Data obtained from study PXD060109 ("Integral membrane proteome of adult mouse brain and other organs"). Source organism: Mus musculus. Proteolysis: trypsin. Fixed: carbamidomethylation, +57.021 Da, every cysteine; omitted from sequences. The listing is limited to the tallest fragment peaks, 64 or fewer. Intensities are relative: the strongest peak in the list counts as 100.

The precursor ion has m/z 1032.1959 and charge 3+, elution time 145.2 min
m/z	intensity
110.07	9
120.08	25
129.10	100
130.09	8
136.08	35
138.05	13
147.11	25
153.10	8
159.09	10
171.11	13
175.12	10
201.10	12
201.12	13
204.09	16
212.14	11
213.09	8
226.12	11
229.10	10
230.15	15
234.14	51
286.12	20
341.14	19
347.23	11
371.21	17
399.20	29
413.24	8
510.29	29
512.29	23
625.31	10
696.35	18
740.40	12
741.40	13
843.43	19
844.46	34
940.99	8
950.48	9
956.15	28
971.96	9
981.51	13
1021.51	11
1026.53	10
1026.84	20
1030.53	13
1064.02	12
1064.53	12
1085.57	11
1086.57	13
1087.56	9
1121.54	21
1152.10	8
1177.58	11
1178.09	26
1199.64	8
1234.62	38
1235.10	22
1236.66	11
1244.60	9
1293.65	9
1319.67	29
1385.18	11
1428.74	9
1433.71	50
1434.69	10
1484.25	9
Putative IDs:
- KTPMGIILDALEQQEDNINKFADYISK (confidence 0.90)
Mass error: -1.1 ppm
Bonds covered: 9 of 26
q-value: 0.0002
Protein match: PRA1 family protein 3 (Arl6ip5, Q8R5J9)
Protein positions: 159-185
Protein's organism: Mus musculus
Stretches of unproven order: K1-T2, P3-I7, L8-I18, N19-K20, A22-D23
Fragment ions: 147.11 y1, 234.14 y2, 347.23 y3, 510.29 y4, 696.35 y6, 843.43 y7, 1085.57 y9, 1177.58 y20 2+, 230.15 b2, 129.10 y1-H2O, 130.09 y1-NH3, 212.14 b2-H2O, 1026.53 precursor-NH3 3+, 286.12 int PMG, 399.20 int PMGI, 413.24 int ILDA, 512.29 int PMGII, 120.08 imm F, 136.08 imm Y, 1086.57 y9 isotope, 1178.09 y20 2+ isotope